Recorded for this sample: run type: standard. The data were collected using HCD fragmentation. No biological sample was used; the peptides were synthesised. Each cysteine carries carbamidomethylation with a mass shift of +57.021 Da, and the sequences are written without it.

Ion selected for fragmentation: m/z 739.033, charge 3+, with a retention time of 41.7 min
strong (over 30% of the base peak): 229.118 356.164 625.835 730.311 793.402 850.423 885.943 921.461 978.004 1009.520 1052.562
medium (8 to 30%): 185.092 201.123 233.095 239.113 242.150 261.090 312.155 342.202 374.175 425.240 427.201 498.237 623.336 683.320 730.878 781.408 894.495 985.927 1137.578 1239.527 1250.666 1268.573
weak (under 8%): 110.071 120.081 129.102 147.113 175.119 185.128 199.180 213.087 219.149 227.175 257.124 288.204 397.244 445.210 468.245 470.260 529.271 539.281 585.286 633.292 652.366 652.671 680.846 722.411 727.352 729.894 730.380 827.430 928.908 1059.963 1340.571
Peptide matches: {"EMLAANPQDRPDAFELELR": "high"}
Modified residues: none
Molecular formula: C95H151N27O32S
Monoisotopic mass: 2214.0739 Da
Backbone bonds with an ion: 9 of 18
Neutral mass: 2214.077 Da
Residues the ladder does not order: E1-M2, P7-Q8, R10-E17
Ion assignments: imm(F) 120.081 | y1+ 175.119 | int(PD-CO) 185.092 | int(LA) 185.128 | int(PD) 213.087 | a2+ 233.095 | int(AAN) 257.124 | b2+ 261.090 | y2+ 288.204 | b3-H2O+ 356.164 | b3+ 374.175 | b4-H2O+ 427.201 | b4+ 445.210 | b5-H2O+ 498.237 | y10++ 623.336 | y11++ 680.846 | y13++ 793.402 | y14++ 850.423 | y15++ 885.943 | y16++ 921.461 | y17++ 978.004